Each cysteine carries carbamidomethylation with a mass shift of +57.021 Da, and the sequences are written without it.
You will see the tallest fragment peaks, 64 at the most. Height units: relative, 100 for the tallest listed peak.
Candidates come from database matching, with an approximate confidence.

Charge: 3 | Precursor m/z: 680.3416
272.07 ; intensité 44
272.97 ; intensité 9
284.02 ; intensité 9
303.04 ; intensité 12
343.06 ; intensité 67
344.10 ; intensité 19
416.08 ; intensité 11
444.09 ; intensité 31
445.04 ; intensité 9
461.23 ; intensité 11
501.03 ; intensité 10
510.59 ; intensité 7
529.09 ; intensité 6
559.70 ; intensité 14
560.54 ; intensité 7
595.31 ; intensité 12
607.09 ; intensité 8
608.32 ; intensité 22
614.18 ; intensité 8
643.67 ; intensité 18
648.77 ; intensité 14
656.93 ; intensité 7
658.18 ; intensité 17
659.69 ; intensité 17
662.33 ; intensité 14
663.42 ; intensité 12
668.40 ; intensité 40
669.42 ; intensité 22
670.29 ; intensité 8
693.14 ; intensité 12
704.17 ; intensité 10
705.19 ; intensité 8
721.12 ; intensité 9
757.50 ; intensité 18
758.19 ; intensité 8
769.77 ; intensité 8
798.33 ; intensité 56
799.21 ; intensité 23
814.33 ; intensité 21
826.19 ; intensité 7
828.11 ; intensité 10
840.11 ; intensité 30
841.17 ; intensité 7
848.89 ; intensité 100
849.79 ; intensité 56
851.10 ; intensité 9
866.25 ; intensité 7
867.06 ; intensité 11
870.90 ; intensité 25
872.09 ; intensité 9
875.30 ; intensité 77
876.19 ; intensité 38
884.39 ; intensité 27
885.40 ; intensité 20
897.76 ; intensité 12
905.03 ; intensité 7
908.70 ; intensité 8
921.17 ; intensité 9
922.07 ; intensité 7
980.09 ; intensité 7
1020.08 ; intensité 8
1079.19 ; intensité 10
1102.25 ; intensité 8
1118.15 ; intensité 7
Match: LNSSVLEEFVAENYTAPR
Estimated probability: 90%
Could also be: none close
Modifications: none
Error: +1.1 ppm
Order not fixed by the main ion series: L1-V5, E8-V10, P17-R18
Explained peaks: 272.07 -> y2; 343.06 -> y3; 444.09 -> y4; 445.04 -> y4 M+1; 461.23 -> y8^2+; 501.03 -> b5; 559.70 -> b10^2+; 595.31 -> b11^2+; 607.09 -> y5; 614.18 -> b6; 648.77 -> y11^2+; 659.69 -> b12^2+; 704.17 -> y6-NH3 or y12-H2O^2+; 721.12 -> y6; 769.77 -> y13^2+; 798.33 -> b14^2+; 840.11 -> b15-H2O^2+; 848.89 -> b15^2+; 875.30 -> b16-H2O^2+; 884.39 -> b16^2+; 921.17 -> y8

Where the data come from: Untargeted LC-MS runs of samples labelled Opuntia (prickly pear cactus), in two groups coded E and EndoR that were acquired on different occasions. The protease here was trypsin. Ions fragmented via CID. Low-resolution MS/MS; allow 0.5 m/z on fragment masses.